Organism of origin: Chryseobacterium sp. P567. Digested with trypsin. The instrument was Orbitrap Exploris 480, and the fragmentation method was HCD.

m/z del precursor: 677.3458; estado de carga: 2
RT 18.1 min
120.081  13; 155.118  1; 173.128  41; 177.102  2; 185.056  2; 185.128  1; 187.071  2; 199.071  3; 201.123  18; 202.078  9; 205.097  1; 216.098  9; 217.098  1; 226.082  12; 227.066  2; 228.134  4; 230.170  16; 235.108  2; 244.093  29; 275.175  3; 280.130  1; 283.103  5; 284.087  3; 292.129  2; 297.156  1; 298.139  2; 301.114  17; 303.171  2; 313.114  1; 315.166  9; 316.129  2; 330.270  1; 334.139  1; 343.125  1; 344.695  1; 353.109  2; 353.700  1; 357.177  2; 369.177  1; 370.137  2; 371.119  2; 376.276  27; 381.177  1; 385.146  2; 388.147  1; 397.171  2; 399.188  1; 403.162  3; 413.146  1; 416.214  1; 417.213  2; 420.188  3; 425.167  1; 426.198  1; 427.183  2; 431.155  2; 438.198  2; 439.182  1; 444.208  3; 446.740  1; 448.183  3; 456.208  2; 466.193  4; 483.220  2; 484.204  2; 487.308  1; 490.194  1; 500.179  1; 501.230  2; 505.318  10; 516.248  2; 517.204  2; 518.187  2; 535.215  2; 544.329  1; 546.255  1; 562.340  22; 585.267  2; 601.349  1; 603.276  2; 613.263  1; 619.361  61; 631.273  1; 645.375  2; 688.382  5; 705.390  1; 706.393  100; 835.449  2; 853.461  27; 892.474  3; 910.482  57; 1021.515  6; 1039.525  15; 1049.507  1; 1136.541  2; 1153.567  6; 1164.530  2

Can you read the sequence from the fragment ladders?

The neutral mass of the precursor (m/z 677.3458, 2+) is 1352.677 Da.

y ladder (C-terminus first), start = water + proton (19.018):
y1 376.276: +357.258 = K(+229.16)
y2 505.318: +129.042 = E
y3 562.340: +57.022 = G
y4 619.361: +57.021 = G
y5 706.393: +87.032 = S
y6 853.461: +147.068 = F
y7 910.482: +57.021 = G
y8 1039.525: +129.043 = E
y9 1153.567: +114.042 = N
Remaining mass between the last y ion and MH+: 200.12 = tentatively L/I + S, or T + V, order unknown

b ions in order from the N-terminus, measured from a proton (1.007):
b2 201.123: +200.116 = tentatively L/I + S, or T + V, order unknown
b3 315.166: +114.043 = N
b4 444.208: +129.042 = E
b5 501.230: +57.022 = G

That gives [gap 200.116]NEGFSGGEK[TMT6plex]; these steps do not settle the rest.

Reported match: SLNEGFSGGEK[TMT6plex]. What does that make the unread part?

200.116: SL, 200.116 by calculation
Peptide mass: 1352.677 Da (calculated).

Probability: 99%
Fragment matches:
706.393 y5
619.361 y4
910.482 y7
173.128 a2
244.093 internal NE
853.461 y6
376.276 y1
562.340 y3
201.123 b2
301.114 internal NEG
230.170 tag ion
1039.525 y8
120.081 imm. F
226.082 internal NE-18
505.318 y2
315.166 b3
216.098 internal NE-28
1153.567 y9
1021.515 y8-18
688.382 y5-18
283.103 internal NEG-18
228.134 internal LN
892.474 y7-18
444.208 b4
448.183 internal NEGF
484.204 b5-17
483.220 b5-18
1136.541 y9-17
292.129 internal GFS
235.108 internal FS
177.102 internal GF-28
316.129 internal EGF-18
501.230 b5
835.449 y6-18
187.071 internal EG
298.139 b3-17
427.183 b4-17
357.177 internal LNE
205.097 internal GF
353.700 y5^2
297.156 b3-18
416.214 a4
446.740 y7-18^2
544.329 y3-18
631.273 b6-17
334.139 internal EGF
426.198 b4-18
601.349 y4-18
344.695 y5-18^2
487.308 y2-18
217.098 internal FS-18